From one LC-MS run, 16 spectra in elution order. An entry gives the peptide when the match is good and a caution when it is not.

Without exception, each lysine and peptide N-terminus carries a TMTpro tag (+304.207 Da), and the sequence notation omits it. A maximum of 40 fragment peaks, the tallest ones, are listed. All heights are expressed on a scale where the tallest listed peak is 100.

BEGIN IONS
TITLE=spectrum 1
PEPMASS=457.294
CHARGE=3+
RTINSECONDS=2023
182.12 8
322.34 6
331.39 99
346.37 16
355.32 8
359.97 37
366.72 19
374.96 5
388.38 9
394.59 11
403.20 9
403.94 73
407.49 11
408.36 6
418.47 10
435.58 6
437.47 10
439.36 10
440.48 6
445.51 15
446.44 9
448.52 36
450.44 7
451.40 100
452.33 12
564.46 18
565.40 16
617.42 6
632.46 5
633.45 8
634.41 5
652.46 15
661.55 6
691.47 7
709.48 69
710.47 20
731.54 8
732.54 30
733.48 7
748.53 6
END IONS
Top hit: IFSGPLK
Assignment confidence: 0.99
Alternatives: none
Calculated mass: 1368.8626 Da
Ion assignments: 331.39 y3^2+; 346.37 b4-18^2+; 355.32 b4^2+; 359.97 y4^2+; 403.20 y5^2+; 403.94 b5^2+; 418.47 b1; 451.40 y1; 452.33 y1 isotope; 564.46 y2; 652.46 b3; 661.55 y3; 691.47 b4-18; 709.48 b4; 710.47 b4 isotope

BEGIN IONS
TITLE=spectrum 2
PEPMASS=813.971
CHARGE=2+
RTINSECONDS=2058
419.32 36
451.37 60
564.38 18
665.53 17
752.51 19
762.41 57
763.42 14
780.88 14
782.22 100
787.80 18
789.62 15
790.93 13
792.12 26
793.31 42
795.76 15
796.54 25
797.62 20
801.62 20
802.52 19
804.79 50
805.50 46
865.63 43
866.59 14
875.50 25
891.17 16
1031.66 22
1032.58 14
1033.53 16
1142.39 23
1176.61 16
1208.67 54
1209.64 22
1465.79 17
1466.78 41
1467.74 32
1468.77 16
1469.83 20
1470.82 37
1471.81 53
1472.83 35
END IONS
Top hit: NPMDLSTIK
Assignment confidence: 0.99
Alternatives: none
Calculated mass: 1625.9308 Da
Ion assignments: 419.32 b1; 451.37 y1; 564.38 y2; 665.53 y3; 752.51 y4; 762.41 b4; 763.42 b4 isotope; 804.79 precursor-18^2+; 865.63 y5; 866.59 y5 isotope; 875.50 b5; 1176.61 b8; 1208.67 y8; 1209.64 y8 isotope

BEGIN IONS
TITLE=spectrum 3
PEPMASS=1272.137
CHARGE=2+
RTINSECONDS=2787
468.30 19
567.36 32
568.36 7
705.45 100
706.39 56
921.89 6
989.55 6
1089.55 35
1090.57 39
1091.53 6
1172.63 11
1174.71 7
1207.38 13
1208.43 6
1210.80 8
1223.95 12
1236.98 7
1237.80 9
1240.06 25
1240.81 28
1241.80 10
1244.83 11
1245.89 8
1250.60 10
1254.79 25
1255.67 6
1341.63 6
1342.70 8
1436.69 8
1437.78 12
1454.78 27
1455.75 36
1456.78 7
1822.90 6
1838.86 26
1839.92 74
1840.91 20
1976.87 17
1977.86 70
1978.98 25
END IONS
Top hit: YVPGSSGSSNTLPTADPFTGAGR
Assignment confidence: 0.90
Alternatives: none
Calculated mass: 2542.2624 Da
Ion assignments: 468.30 b1; 567.36 b2; 568.36 b2 isotope; 705.45 y7; 706.39 y7 isotope; 1089.55 y11; 1240.81 b10; 1241.80 b10 isotope; 1341.63 b11; 1436.69 b12-18; 1437.78 b12-17; 1454.78 b12; 1822.90 y19; 1838.86 b16; 1976.87 y21

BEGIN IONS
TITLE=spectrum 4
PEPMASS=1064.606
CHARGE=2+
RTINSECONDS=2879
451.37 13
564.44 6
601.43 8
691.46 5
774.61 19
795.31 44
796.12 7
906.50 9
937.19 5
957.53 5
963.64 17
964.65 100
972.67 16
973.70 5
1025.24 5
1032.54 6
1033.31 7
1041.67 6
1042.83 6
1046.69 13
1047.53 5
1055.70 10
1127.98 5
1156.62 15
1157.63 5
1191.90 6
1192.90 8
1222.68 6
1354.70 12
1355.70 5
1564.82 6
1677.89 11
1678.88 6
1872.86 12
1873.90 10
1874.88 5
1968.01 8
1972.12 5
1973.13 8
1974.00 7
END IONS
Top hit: LGSESQYSPTPLLK
Assignment confidence: 0.90
Alternatives: none
Calculated mass: 2127.2073 Da
Ion assignments: 451.37 y1; 564.44 y2; 691.46 b4; 774.61 y4; 906.50 b6; 972.67 y6; 973.70 y6 isotope; 1055.70 precursor-18^2+; 1156.62 b8; 1157.63 b8 isotope; 1222.68 y8; 1354.70 b10; 1355.70 b10 isotope; 1564.82 b12; 1677.89 b13; 1678.88 b13 isotope

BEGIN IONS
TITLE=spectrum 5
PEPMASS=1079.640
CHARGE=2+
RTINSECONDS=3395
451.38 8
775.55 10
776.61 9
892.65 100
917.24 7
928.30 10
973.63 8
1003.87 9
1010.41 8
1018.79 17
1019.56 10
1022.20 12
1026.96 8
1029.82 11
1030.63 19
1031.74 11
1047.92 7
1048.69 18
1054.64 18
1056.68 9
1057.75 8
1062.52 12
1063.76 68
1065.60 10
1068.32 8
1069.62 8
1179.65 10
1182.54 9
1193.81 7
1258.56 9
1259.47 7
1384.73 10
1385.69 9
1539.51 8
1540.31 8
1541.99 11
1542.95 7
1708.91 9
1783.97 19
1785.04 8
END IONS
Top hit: APPGPAGLSGGESLLVK
Assignment confidence: 0.60
Alternatives: ARPRPPGGSGGGSRLK (prob. 0.15); another sequence or form (prob. 0.25)
Ion assignments (first sequence): 451.38 y1; 1193.81 y9

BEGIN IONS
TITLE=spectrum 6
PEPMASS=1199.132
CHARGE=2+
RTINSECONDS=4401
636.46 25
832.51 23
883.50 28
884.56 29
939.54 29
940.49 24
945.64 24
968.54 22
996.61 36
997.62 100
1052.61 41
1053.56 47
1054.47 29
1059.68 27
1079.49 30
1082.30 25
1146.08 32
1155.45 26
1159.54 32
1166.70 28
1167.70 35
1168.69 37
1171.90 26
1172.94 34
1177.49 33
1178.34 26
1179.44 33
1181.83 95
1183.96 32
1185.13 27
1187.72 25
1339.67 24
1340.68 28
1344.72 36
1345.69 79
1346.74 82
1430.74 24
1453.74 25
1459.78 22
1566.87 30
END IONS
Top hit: SPITELLEQNGGYGSATLSR
Assignment confidence: 0.90
Alternatives: none
Calculated mass: 2396.2508 Da
Ion assignments: 832.51 b5; 945.64 b6; 968.54 y10; 1082.30 y11; 1187.72 b8; 1339.67 y13

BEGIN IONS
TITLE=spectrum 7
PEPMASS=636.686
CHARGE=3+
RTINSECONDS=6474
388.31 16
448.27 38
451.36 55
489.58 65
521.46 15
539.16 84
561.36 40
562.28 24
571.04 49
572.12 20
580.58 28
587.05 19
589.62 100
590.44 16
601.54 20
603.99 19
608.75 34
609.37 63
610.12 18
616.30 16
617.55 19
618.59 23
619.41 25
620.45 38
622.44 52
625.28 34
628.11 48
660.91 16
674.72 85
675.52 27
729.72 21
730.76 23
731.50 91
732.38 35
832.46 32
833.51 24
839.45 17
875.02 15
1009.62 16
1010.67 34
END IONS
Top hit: WSLSQAVTGLIDTGR
Assignment confidence: 0.90
Alternatives: none
Calculated mass: 1907.0437 Da
Ion assignments: 448.27 y4; 539.16 b7^2+; 561.36 y5; 580.58 b8-18^2+; 589.62 b8^2+; 609.37 y12^2+; 674.72 b10^2+; 731.50 y7; 732.38 y7 isotope; 832.46 y8; 839.45 b13^2+

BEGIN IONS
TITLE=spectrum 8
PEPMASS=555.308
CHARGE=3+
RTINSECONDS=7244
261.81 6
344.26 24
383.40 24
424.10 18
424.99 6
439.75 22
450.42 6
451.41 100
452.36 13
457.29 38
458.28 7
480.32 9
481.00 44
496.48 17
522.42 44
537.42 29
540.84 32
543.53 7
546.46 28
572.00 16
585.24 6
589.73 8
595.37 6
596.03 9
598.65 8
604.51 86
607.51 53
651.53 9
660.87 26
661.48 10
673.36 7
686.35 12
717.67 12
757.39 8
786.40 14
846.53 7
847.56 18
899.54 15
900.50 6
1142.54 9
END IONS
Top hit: HHWFTEAK
Assignment confidence: 0.90
Alternatives: none
Calculated mass: 1662.9128 Da
Ion assignments: 261.81 y2^2+; 383.40 b3^2+; 450.42 y5^2+; 451.41 y1; 452.36 y1 isotope; 522.42 y2; 543.53 y6^2+; 572.00 b6^2+; 607.51 b7^2+; 651.53 y3; 899.54 y5; 900.50 y5 isotope; 1142.54 b6

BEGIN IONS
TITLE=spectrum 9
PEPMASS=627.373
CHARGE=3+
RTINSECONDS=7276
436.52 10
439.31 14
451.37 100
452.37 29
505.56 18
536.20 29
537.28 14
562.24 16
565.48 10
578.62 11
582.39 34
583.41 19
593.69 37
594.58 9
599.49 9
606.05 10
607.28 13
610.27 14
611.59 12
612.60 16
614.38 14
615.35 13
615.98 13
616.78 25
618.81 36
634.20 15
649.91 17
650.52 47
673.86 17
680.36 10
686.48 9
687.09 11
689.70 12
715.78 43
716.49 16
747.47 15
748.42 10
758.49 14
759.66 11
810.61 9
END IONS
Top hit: EAELPLLDLMK
Assignment confidence: 0.99
Alternatives: none
Calculated mass: 1879.0986 Da
Ion assignments: 451.37 y1; 452.37 y1 isotope; 582.39 y2; 593.69 b8^2+; 649.91 b9^2+; 715.78 b10^2+; 747.47 b4; 810.61 y4

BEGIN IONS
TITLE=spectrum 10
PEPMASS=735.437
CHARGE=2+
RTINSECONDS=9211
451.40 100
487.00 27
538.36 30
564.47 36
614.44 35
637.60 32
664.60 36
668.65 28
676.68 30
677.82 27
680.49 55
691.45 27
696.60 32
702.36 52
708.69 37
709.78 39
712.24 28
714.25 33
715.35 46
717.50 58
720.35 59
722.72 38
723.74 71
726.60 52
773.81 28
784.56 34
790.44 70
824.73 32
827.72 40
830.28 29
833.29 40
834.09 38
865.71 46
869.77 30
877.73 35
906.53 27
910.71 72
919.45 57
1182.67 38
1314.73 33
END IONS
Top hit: LFDLLFEIR
Assignment confidence: 0.95
Alternatives: none
Calculated mass: 1468.8614 Da
Ion assignments: 564.47 y4; 680.49 b3; 726.60 precursor-18^2+; 790.44 y6; 906.53 b5; 1182.67 b7

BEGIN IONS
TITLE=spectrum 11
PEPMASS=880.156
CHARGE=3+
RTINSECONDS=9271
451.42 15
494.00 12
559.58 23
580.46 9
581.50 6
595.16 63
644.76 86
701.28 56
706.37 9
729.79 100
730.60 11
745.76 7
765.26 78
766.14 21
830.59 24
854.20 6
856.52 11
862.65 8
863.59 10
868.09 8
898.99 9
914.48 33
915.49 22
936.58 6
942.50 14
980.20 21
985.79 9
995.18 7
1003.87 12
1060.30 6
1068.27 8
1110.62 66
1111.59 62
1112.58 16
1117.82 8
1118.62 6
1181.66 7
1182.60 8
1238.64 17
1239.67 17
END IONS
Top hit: TDPWSLLAVLGAPVPSDLQAQR
Assignment confidence: 0.90
Alternatives: none
Calculated mass: 2637.4451 Da
Ion assignments: 559.58 b7^2+; 729.79 b11^2+; 765.26 b12^2+; 854.20 b14-18^2+; 914.48 y8; 915.49 y8 isotope; 1110.62 y10; 1181.66 y11; 1238.64 y12

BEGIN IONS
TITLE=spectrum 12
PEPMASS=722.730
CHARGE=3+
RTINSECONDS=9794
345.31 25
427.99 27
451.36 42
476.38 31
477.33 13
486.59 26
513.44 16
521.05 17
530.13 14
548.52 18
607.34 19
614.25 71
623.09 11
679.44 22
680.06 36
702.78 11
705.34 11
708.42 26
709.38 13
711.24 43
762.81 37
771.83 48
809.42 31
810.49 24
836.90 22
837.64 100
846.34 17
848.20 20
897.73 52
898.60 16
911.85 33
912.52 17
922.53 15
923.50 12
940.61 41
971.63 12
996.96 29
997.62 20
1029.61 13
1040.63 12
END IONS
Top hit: GVNPSLVSWLTTMMGLR
Assignment confidence: 0.90
Alternatives: none
Calculated mass: 2165.1662 Da
Ion assignments: 345.31 y3; 476.38 y4; 477.33 y4 isotope; 521.05 b8-18^2+; 530.13 b8^2+; 607.34 y5; 623.09 b9^2+; 679.44 b10^2+; 708.42 y6; 709.38 y6 isotope; 809.42 y7; 846.34 b13^2+; 911.85 b14^2+; 922.53 y8; 971.63 b7; 1040.63 b8-18

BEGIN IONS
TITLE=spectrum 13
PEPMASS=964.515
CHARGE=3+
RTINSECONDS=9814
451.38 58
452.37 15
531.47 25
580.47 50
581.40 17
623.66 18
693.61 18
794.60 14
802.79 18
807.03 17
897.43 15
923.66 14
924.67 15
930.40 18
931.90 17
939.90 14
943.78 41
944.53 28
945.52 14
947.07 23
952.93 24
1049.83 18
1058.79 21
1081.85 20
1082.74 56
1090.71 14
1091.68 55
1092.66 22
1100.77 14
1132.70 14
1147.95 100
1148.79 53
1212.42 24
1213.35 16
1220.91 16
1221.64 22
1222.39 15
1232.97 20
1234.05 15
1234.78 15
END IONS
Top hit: LIPEM(+15.99)DQIFTEVEMTTLEK
Assignment confidence: 0.50
Alternatives: LIPEMDQIFTEVEM(+15.99)TTLEK (prob. 0.40)
Ion assignments (first sequence): 451.38 y1; 452.37 y1 isotope; 531.47 b2; 580.47 y2; 581.40 y2 isotope; 693.61 y3; 794.60 y4; 924.67 b13-18^2+; 1049.83 b15^2+; 1132.70 y16^2+; 1147.95 b17-18^2+; 1212.42 b18-18^2+

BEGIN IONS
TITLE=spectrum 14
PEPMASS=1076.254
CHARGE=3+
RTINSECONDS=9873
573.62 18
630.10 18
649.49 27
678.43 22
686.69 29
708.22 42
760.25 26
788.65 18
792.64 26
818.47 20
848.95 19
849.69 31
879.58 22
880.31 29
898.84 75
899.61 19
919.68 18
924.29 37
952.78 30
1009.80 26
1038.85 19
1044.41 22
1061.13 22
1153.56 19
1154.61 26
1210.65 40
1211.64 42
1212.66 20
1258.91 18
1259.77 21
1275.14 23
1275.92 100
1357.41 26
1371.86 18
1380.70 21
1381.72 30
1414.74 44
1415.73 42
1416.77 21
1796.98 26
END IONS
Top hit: TGSVPSLAAGLLFGSLAGLGAYQLYQDPR
Assignment confidence: 0.90
Alternatives: none
Calculated mass: 3225.7359 Da
Ion assignments: 573.62 b10^2+; 630.10 b11^2+; 649.49 b4; 678.43 y5; 686.69 b12^2+; 760.25 b13^2+; 788.65 b14^2+; 879.58 b16-18^2+; 919.68 y7; 924.29 b17^2+; 952.78 b18^2+; 1061.13 y20-18^2+; 1153.56 y9; 1154.61 b22^2+; 1210.65 y10; 1258.91 b11; 1275.14 b24^2+; 1371.86 b12; 1380.70 y12

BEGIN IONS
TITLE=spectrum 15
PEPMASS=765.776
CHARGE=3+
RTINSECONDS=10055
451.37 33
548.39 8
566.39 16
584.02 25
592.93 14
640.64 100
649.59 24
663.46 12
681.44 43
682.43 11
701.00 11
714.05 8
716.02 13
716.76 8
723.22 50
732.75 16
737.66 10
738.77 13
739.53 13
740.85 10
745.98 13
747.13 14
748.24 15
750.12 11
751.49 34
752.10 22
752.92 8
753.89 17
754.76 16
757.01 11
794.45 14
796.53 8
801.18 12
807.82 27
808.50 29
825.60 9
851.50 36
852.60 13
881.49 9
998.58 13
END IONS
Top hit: LLFEYLTLFGIDDK
Assignment confidence: 0.99
Alternatives: none
Calculated mass: 2294.3059 Da
Ion assignments: 451.37 y1; 548.39 y2-18; 566.39 y2; 584.02 b7-18^2+; 592.93 b7^2+; 640.64 b8-18^2+; 649.59 b8^2+; 663.46 y9^2+ or y3-18; 681.44 y3; 682.43 y3 isotope; 723.22 b9^2+; 751.49 b10^2+; 794.45 y4; 851.50 y5; 852.60 y5 isotope; 998.58 y6

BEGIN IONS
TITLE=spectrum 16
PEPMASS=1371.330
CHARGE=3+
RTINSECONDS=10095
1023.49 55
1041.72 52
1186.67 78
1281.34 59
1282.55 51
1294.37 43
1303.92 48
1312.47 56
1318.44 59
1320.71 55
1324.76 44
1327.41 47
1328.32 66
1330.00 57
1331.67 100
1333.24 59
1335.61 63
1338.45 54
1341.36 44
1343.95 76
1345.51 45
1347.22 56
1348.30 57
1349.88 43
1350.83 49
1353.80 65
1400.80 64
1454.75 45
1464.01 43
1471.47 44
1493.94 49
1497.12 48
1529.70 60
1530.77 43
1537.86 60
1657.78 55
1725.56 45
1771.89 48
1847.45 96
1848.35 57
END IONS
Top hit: VFLDPNQYQQDMTNTIQNGAEDVYETFNIIMR
Assignment confidence: 0.90
Alternatives: none
Calculated mass: 4110.9628 Da
Ion assignments: 1023.49 y8; 1186.67 y9; 1400.80 y11; 1464.01 b23^2+; 1529.70 y12; 1530.77 y12 isotope; 1537.86 b10; 1657.78 y14; 1771.89 y15; 1847.45 b29^2+

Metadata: The sample comes from Homo sapiens. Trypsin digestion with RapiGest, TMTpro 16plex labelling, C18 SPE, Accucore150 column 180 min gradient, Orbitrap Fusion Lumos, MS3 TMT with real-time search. For digestion, trypsin was used. Spectra were recorded on Orbitrap Fusion Lumos using CID fragmentation. Fragment tolerance: 0.5 m/z.